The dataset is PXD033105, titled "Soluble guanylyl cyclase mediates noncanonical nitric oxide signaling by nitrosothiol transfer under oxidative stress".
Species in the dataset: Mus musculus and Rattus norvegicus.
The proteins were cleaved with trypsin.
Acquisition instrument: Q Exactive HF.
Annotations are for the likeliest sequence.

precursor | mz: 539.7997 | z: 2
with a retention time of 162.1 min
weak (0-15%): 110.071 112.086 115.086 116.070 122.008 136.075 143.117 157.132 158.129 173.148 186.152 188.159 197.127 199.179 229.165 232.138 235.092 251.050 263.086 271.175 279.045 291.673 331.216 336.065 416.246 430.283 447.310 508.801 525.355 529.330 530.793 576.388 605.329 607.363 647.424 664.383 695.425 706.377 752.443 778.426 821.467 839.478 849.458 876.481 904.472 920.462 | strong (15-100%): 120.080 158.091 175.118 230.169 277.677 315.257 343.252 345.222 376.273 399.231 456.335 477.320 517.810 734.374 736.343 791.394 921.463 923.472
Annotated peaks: y1+ = 175.118, y3+ = 345.222, y6+ = 736.343, b1+ = 343.252, b2+ = 456.335, b3+ = 605.329, b4+ = 734.374, b5+ = 791.394, b6+ = 904.472, y1-NH3+ = 158.091, y2-NH3+ = 271.175, a1+ = 315.257, a4+ = 706.377, a6+ = 876.481, prec-H2O++ = 530.793, int C[+45.9877]EG = 336.065, imm R-NH3 = 112.086, whole tag = 230.169
Suggested sequence: [+229.1629]-LLC[+45.9877]EGLR
Confidence in the match: 0.95
PTMs: a TMT 6/10/11-plex tag on the N-terminus and methylthio (MMTS) blocking on C3
Elemental formula: C43[13C]4H84N11[15N]O12S2
Mass error: -2.7 ppm
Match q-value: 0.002
Observed mass: 1077.585 Da